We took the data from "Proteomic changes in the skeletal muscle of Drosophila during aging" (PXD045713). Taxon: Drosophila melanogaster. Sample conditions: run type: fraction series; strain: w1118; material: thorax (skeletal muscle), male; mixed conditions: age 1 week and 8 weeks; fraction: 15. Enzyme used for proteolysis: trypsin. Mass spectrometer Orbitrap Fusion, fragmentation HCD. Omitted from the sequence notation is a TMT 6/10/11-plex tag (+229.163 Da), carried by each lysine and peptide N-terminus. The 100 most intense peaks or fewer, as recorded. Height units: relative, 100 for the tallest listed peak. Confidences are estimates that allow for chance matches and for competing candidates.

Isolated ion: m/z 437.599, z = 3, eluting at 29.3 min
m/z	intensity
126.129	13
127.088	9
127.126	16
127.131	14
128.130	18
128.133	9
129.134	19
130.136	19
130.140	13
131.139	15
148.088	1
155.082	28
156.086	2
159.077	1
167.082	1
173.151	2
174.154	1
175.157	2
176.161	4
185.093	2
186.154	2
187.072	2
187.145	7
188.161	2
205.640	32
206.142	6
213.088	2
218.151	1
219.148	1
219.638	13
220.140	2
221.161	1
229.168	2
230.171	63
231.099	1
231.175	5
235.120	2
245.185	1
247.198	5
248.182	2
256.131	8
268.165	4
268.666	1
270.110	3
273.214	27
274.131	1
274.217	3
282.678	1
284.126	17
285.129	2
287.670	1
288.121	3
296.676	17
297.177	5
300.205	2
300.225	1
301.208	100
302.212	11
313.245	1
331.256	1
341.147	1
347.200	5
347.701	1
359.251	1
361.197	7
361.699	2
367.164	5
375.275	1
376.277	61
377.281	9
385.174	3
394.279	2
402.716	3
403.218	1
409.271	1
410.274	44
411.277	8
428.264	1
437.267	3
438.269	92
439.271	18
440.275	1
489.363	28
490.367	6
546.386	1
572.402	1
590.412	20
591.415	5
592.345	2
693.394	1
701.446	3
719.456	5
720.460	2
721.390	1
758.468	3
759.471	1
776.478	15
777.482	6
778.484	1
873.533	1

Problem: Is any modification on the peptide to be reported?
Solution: No, nothing to report.

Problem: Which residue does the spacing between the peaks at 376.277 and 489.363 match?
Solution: With a residue mass of 113.084, leucine or isoleucine (L/I) matches the gap of 113.086.

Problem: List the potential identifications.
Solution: AHPGETLK
Estimated confidence: 0.99

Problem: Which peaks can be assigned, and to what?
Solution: 376.277 [y1] | 489.363 [y2] | 245.185 [y2^2+] | 590.412 [y3] | 719.456 [y4] | 776.478 [y5] | 873.533 [y6] | 301.208 [b1] | 219.638 [b2^2+] | 268.165 [b3^2+] | 592.345 [b4] | 296.676 [b4^2+] | 721.390 [b5] | 361.197 [b5^2+] | 359.251 [y1-NH3] | 572.402 [y3-H2O] | 701.446 [y4-H2O] | 758.468 [y5-H2O] | 428.264 [y6-H2O^2+] | 287.670 [b4-H2O^2+] | 402.716 [b6-H2O^2+] | 273.214 [a1] | 410.274 [a2] | 693.394 [a5] | 127.088 [internal PG-CO] | 155.082 [internal PG] | 159.077 [internal GE-CO] | 187.072 [internal GE] | 213.088 [internal ET-H2O] | 231.099 [internal ET] | 235.120 [internal HP] | 270.110 [internal GET-H2O] | 284.126 [internal PGE] | 288.121 [internal GET] | 385.174 [internal PGET] | 230.171 [cleaved tag] | 126.129 [reporter] | 127.126 [reporter] | 127.131 [reporter] | 128.130 [reporter] | 128.133 [reporter] | 129.134 [reporter] | 130.136 [reporter] | 130.140 [reporter] | 131.139 [reporter] | 156.086 [internal PG M+1] | 220.140 [b2^2+ M+1] | 231.175 [cleaved tag M+1] | 268.666 [b3^2+ M+1] | 274.217 [a1 M+1] | 285.129 [internal PGE M+1] | 297.177 [b4^2+ M+1] | 302.212 [b1 M+1] | 361.699 [b5^2+ M+1] | 377.281 [y1 M+1] | 403.218 [b6-H2O^2+ M+1] | 411.277 [a2 M+1] | 490.367 [y2 M+1] | 591.415 [y3 M+1] | 720.460 [y4 M+1] | 759.471 [y5-H2O M+1] | 777.482 [y5 M+1] | 778.484 [y5 M+2]